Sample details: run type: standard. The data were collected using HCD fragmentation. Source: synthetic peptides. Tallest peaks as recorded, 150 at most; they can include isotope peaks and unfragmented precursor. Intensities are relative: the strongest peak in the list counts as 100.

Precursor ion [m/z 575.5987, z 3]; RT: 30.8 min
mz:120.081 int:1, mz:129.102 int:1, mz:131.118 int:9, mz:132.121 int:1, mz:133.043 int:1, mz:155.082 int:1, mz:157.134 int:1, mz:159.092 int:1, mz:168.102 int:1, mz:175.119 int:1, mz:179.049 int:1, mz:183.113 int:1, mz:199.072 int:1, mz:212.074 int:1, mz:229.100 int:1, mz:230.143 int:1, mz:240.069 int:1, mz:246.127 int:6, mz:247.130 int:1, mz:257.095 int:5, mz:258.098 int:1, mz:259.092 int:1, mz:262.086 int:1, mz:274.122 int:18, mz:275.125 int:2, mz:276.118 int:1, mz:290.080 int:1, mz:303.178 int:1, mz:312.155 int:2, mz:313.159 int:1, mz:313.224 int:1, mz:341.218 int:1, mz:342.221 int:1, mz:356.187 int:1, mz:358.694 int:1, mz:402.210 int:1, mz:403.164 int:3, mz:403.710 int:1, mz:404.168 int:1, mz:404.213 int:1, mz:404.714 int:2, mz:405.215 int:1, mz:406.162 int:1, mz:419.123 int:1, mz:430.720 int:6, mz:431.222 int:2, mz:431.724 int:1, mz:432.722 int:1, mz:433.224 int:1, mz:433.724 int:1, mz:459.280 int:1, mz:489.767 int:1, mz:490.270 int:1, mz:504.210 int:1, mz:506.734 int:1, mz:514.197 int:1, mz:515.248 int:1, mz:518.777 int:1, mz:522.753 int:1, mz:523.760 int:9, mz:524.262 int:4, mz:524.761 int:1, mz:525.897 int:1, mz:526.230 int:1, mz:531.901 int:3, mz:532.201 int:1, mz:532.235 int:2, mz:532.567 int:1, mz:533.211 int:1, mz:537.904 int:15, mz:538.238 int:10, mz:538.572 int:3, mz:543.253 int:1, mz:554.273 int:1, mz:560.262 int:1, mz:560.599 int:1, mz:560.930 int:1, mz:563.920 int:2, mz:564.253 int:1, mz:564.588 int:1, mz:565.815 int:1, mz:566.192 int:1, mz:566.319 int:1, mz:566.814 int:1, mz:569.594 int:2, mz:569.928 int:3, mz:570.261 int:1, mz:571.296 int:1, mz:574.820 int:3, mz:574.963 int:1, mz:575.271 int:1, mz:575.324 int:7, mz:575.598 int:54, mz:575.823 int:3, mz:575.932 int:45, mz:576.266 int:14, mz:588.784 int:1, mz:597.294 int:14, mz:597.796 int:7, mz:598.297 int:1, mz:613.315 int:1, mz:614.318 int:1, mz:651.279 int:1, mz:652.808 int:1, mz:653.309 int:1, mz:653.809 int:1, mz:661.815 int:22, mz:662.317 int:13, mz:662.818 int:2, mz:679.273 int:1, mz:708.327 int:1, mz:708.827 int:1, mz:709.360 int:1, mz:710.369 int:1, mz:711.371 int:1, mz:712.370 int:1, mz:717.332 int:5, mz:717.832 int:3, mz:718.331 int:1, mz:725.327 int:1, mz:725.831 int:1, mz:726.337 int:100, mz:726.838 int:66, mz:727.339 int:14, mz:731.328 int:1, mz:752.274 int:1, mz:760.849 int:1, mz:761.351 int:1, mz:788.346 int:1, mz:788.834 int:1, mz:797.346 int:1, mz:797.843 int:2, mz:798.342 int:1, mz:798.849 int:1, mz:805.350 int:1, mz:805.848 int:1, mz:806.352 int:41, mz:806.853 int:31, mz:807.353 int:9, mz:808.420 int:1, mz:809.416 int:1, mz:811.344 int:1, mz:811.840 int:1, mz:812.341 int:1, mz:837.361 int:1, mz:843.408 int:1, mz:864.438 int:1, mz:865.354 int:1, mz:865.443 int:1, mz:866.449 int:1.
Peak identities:
175.12	y1 +R
303.18	y2 +Q
459.28	y3 +R
230.14	y3(2+)
358.69	y5(2+) +QE
402.21	y6(2+) +S
430.72	y7(2+) +G
523.76	y8(2+) +W
597.29	y9(2+) +F
661.82	y10(2+) +E
726.34	y11(2+) +E
806.35	y12(2+) +C[+57.0215]
537.90	y12(3+)
274.12	b2 +LC[+57.0215]
403.16	b3 +E
679.27	b5 +EF
865.35	b6 +W
571.30	y4-NH3
843.41	y7-NH3
515.25	y8-NH3(2+)
588.78	y9-NH3(2+)
652.81	y10-H2O(2+)
717.33	y11-H2O(2+)
797.35	y12-H2O(2+)
797.84	y12-NH3(2+)
514.20	b4-H2O
246.13	a2
651.28	a5
837.36	a6
569.59	prec-H2O(3+)
569.93	prec-NH3(3+)
575.60	prec(3+)
259.09	int(EE)
262.09	int(C[+57.0215]E-CO)
290.08	int(C[+57.0215]E)
406.16	int(EEF)
419.12	int(C[+57.0215]EE)
566.19	int(C[+57.0215]EEF)
120.08	imm(F)
133.04	imm(C(cam))
159.09	imm(W)
247.13	a2 13C
275.13	b2 13C
404.17	b3 13C
431.22	y7(2+) 13C
431.72	y7(2+) 13C2
524.26	y8(2+) 13C
524.76	y8(2+) 13C2
538.24	y12(3+) 13C
538.57	y12(3+) 13C2
570.26	prec-NH3(3+) 13C
575.93	prec(3+) 13C
576.27	prec(3+) 13C2
597.80	y9(2+) 13C
598.30	y9(2+) 13C2
653.31	y10-H2O(2+) 13C
653.81	y10-H2O(2+) 13C2
662.32	y10(2+) 13C
662.82	y10(2+) 13C2
717.83	y11-H2O(2+) 13C
718.33	y11-H2O(2+) 13C2
726.84	y11(2+) 13C
727.34	y11(2+) 13C2
798.34	y12-NH3(2+) 13C
798.85	y12-NH3(2+) 13C2
806.85	y12(2+) 13C
807.35	y12(2+) 13C2
Candidates:
* LC[+57.0215]EEFWGSQERQR, 99%
Formula: C73H109N23O24S; Theoretical neutral mass: 1723.7737 Da; Share of listed intensity explained: 90%; Observed mass: 1723.774 Da; Residues whose order the peaks leave open: Q9-E10